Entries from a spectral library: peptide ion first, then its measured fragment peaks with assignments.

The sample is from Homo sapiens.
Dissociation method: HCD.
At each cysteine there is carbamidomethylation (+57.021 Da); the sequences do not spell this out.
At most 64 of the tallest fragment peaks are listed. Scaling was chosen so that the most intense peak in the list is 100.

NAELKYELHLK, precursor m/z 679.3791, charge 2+
110.072	56	imm H
120.081	17	?
129.103	100	y1-18
130.087	14	y1-17
136.076	31	imm Y
141.066	5	?
147.113	13	y1
158.093	16	a2
169.061	6	b2-17
185.092	6	?
186.088	45	b2
204.135	16	?
213.086	4	?
223.156	6	int LH-28
225.099	6	?
242.187	6	y2-18
251.151	19	int LH
256.093	5	?
260.198	23	y2
288.110	5	?
298.105	6	b3-17
300.192	7	?
306.120	8	?
315.130	40	b3
324.129	8	?
330.145	7	?
341.220	5	?
350.983	17	?
393.150	11	?
397.256	15	y3
411.165	7	?
419.190	7	?
428.214	6	b4
447.258	14	?
465.771	6	y7^2
496.254	7	?
506.236	18	?
510.342	13	y4
524.246	12	?
534.298	5	?
543.255	6	int YELH
549.788	5	b9^2
594.328	14	?
605.306	6	?
619.333	6	?
622.356	5	y10^2
623.320	23	?
639.387	6	y5
656.339	8	?
665.363	8	?
768.374	13	?
784.436	24	y6-18
786.381	17	?
802.444	38	y6
803.458	7	?
828.427	17	?
899.466	13	?
915.464	20	?
930.547	23	y7
956.545	5	?
961.515	6	b8
994.498	6	?
1012.511	58	?
1043.623	15	y8
Probability correct: 99%